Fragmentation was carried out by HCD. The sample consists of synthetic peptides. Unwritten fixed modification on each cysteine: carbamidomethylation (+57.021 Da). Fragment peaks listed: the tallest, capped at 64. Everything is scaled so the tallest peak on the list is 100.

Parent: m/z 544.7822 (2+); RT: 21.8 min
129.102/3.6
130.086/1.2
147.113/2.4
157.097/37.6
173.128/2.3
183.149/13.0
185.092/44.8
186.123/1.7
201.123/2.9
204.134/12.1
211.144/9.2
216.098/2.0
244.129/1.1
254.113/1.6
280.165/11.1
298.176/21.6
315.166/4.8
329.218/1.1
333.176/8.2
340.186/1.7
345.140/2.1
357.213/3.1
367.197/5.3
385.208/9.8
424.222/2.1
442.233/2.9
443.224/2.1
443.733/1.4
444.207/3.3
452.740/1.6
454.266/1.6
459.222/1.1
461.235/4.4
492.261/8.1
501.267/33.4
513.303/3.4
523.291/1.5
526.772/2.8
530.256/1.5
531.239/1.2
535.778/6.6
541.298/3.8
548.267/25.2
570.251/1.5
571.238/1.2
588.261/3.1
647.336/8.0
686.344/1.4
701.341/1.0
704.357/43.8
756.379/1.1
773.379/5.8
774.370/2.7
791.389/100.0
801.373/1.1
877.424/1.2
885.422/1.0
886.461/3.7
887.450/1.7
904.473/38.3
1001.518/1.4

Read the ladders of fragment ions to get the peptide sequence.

For the precursor at m/z 544.7822 in charge state 2+, the neutral mass is 1087.550 Da.

y ladder, read from the C-terminal end, beginning with water plus a proton (19.018):
y1 147.113: +128.095 = K
y2 204.134: +57.021 = G
y3 333.176: +129.042 = E
y4 461.235: +128.059 = Q
y5 548.267: +87.032 = S
y6 647.336: +99.069 = V
y7 704.357: +57.021 = G
y8 791.389: +87.032 = S
y9 904.473: +113.084 = L/I
y10 1001.518: +97.045 = P
The whole peptide (MH+) lies 87.04 above the last y ion, matching S

b series from the N-terminal end, starting value H+ (1.007):
b2 185.092: +184.085 = a mass that would fit P + S
b3 298.176: +113.084 = L/I
b4 385.208: +87.032 = S
b5 442.233: +57.025 = G
b6 541.298: +99.065 = V

SPLSGVSQEGK is the matched peptide, and its calculated mass is 1087.551 Da. Telling L from I takes more than these masses.

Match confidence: 99%
Annotation:
147.113 → y1
204.134 → y2
333.176 → y3
461.235 → y4
548.267 → y5
647.336 → y6
704.357 → y7
791.389 → y8
904.473 → y9
452.740 → y9 2+
1001.518 → y10
501.267 → y10 2+
185.092 → b2
298.176 → b3
385.208 → b4
442.233 → b5
541.298 → b6
129.102 → y1-H2O
130.086 → y1-NH3
186.123 → y2-H2O
315.166 → y3-H2O
443.224 → y4-H2O
444.207 → y4-NH3
530.256 → y5-H2O
531.239 → y5-NH3
686.344 → y7-H2O
773.379 → y8-H2O
774.370 → y8-NH3
886.461 → y9-H2O
887.450 → y9-NH3
443.733 → y9-H2O 2+
492.261 → y10-H2O 2+
280.165 → b3-H2O
367.197 → b4-H2O
424.222 → b5-H2O
523.291 → b6-H2O
157.097 → a2
357.213 → a4
513.303 → a6
535.778 → precursor-H2O 2+
173.128 → internal LS-CO
183.149 → internal PL-CO
201.123 → internal LS
211.144 → internal PL
216.098 → internal SQ
244.129 → internal SGV
345.140 → internal SQE
454.266 → internal PLSGV